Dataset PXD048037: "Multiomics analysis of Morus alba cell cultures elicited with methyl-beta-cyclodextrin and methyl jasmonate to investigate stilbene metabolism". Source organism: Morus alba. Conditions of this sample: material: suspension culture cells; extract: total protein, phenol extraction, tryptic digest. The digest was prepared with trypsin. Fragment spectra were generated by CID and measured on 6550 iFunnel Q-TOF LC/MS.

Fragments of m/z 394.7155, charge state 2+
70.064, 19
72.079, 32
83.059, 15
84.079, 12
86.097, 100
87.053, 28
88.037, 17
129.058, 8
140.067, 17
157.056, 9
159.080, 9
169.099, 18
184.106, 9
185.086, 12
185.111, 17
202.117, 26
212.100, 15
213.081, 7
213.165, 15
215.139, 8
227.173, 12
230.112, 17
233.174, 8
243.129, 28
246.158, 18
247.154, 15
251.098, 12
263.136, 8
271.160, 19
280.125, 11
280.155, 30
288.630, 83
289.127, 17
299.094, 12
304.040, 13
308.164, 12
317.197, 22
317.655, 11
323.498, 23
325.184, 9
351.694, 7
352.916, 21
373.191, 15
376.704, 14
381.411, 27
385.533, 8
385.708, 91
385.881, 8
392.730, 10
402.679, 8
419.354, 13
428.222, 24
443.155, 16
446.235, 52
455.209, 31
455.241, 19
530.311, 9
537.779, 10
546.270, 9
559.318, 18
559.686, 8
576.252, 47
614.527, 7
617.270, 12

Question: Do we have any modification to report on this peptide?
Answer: No modification to report.

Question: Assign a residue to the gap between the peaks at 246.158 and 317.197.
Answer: A residue mass of 71.037, that of alanine (A), matches the observed gap of 71.039.

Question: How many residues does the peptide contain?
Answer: The peptide has 7 residues.

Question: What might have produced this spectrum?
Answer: QTLEAAR
Estimated confidence: 95%
Not ruled out: nothing close

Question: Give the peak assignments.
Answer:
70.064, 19 ?
72.079, 32 ?
83.059, 15 ?
84.079, 12 ?
86.097, 100 Imm-L/I
87.053, 28 ?
88.037, 17 ?
129.058, 8 ?
140.067, 17 ?
157.056, 9 ?
159.080, 9 ?
169.099, 18 ?
184.106, 9 ?
185.086, 12 ?
185.111, 17 ?
202.117, 26 a2
212.100, 15 b2-18
213.081, 7 ?
213.165, 15 ?
215.139, 8 ?
227.173, 12 ?
230.112, 17 b2
233.174, 8 ?
243.129, 28 ?
246.158, 18 y2
247.154, 15 ?
251.098, 12 ?
263.136, 8 ?
271.160, 19 y5-18^2
280.125, 11 ?
280.155, 30 ?
288.630, 83 ?
289.127, 17 ?
299.094, 12 ?
304.040, 13 ?
308.164, 12 ?
317.197, 22 y3
317.655, 11 ?
323.498, 23 ?
325.184, 9 b3-18
351.694, 7 ?
352.916, 21 ?
373.191, 15 ?
376.704, 14 ?
381.411, 27 ?
385.533, 8 ?
385.708, 91 precursor-18^2
385.881, 8 ?
392.730, 10 ?
402.679, 8 ?
419.354, 13 ?
428.222, 24 y4-18
443.155, 16 ?
446.235, 52 y4
455.209, 31 b4-17
455.241, 19 ?
530.311, 9 ?
537.779, 10 ?
546.270, 9 ?
559.318, 18 y5
559.686, 8 ?
576.252, 47 ?
614.527, 7 ?
617.270, 12 ?

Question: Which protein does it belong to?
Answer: Ubiquilin-1 (L484_006581, W9S8S6, Morus notabilis), residues 231 to 237.

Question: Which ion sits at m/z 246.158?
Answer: m/z 246.158 is assigned as y2, that is, the last 2 residues (AR), charge 1+.

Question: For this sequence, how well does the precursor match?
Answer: The calculated m/z equals 394.7167; accordingly, the error equals -3.0 ppm.